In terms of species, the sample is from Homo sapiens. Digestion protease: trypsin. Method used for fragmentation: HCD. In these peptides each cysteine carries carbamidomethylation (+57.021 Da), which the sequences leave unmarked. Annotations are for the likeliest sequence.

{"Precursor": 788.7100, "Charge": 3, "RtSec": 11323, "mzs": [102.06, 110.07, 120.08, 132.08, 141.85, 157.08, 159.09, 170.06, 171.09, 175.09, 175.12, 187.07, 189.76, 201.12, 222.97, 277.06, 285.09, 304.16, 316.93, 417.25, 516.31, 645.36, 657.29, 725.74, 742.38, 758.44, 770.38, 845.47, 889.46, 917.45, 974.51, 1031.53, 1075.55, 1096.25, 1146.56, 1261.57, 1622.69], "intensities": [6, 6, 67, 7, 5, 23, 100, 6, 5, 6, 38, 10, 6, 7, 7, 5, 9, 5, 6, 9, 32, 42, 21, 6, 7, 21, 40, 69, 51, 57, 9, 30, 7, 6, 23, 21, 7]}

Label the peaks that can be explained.
175.12 -> y1 +R | 304.16 -> y2 +E | 417.25 -> y3 +L | 516.31 -> y4 +V | 645.36 -> y5 +E | 758.44 -> y6 +L | 845.47 -> y7 +S | 974.51 -> y8 +E | 1031.53 -> y9 +G | 1146.56 -> y10 +D | 1261.57 -> y11 +D | 657.29 -> b7 | 770.38 -> b8 +L | 917.45 -> b9 +F | 742.38 -> a8 | 889.46 -> a9 | 187.07 -> int. GE | 201.12 -> int. SL | 102.06 -> imm. E | 120.08 -> imm. F | 159.09 -> imm. W

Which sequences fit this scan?
GGEARGELFWDDGESLEVLER, confident, 99%

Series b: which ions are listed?
b7, b8 and b9.

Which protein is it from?
Lysosomal alpha-glucosidase (GAA, P10253), residues 850 to 870.